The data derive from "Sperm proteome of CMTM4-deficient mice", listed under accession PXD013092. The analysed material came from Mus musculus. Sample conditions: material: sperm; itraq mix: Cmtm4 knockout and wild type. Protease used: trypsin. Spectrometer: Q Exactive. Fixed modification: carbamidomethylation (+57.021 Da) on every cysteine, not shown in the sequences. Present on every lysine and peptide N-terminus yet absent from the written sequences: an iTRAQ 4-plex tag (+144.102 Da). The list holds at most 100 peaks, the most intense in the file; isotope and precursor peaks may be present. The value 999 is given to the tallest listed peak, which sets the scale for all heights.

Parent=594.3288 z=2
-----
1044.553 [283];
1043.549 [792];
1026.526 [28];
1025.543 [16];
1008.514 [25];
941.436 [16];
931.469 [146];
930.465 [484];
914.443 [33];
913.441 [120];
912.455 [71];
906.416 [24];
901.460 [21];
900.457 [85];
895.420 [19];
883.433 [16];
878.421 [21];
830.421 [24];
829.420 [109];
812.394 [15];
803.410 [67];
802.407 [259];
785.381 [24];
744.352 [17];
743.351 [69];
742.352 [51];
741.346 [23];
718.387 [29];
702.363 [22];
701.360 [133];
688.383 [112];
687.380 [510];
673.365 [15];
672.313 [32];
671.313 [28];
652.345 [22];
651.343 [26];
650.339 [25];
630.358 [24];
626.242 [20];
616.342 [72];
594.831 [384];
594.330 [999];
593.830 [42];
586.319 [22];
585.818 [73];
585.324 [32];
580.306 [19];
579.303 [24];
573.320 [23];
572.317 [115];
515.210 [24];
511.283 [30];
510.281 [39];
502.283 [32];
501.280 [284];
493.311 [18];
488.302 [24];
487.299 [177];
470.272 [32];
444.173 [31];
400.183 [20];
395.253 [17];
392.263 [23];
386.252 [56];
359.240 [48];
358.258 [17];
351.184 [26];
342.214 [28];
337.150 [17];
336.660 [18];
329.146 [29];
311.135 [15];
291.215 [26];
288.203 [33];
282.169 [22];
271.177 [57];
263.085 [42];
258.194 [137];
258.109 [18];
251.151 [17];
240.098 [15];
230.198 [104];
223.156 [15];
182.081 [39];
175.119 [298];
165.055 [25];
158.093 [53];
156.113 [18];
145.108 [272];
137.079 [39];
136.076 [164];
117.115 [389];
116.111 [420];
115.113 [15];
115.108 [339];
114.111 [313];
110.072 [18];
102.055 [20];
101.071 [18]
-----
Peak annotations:
| m/z | ion |
|---|---|
| 175.119 | y1 |
| 288.203 | y2 |
| 359.240 | y3 |
| 487.299 | y4 |
| 616.342 | y5 |
| 687.380 | y6 |
| 802.407 | y7 |
| 930.465 | y8 |
| 258.194 | b1 |
| 386.252 | b2 |
| 501.280 | b3 |
| 572.317 | b4 |
| 701.360 | b5 |
| 829.420 | b6 |
| 900.457 | b7 |
| 158.093 | y1-NH3 |
| 271.177 | y2-NH3 |
| 342.214 | y3-NH3 |
| 470.272 | y4-NH3 |
| 785.381 | y7-NH3 |
| 912.455 | y8-H2O |
| 913.441 | y8-NH3 |
| 812.394 | b6-NH3 |
| 883.433 | b7-NH3 |
| 230.198 | a1 |
| 358.258 | a2 |
| 673.365 | a5 |
| 585.324 | precursor-H2O^2+ |
| 585.818 | precursor-NH3^2+ |
| 594.330 | precursor^2+ |
| 240.098 | int. EQ-H2O |
| 258.109 | int. EQ |
| 311.135 | int. AEQ-H2O |
| 329.146 | int. AEQ |
| 400.183 | int. AEQA |
| 444.173 | int. QDAE |
| 101.071 | imm(Q) |
| 102.055 | imm(E) |
| 145.108 | whole tag |
| 114.111 | reporter ion |
| 115.108 | reporter ion |
| 115.113 | reporter ion |
| 116.111 | reporter ion |
| 117.115 | reporter ion |
| 488.302 | y4 isotope |
| 502.283 | b3 isotope |
| 573.320 | b4 isotope |
| 586.319 | precursor-NH3^2+ isotope |
| 594.831 | precursor^2+ isotope |
| 688.383 | y6 isotope |
| 702.363 | b5 isotope |
| 803.410 | y7 isotope |
| 830.421 | b6 isotope |
| 901.460 | b7 isotope |
| 914.443 | y8-NH3 isotope |
| 931.469 | y8 isotope |
Possible identities:
1. LQDAEQALR: 99%
Error: +0.2 ppm; Share of listed intensity explained: 76%; Bond coverage: 8 of 8; Source protein: Tektin-4 (Tekt4, Q149S1); Position in protein: 395-403; Taxon: Mus musculus; Precursor neutral mass: 1186.643 Da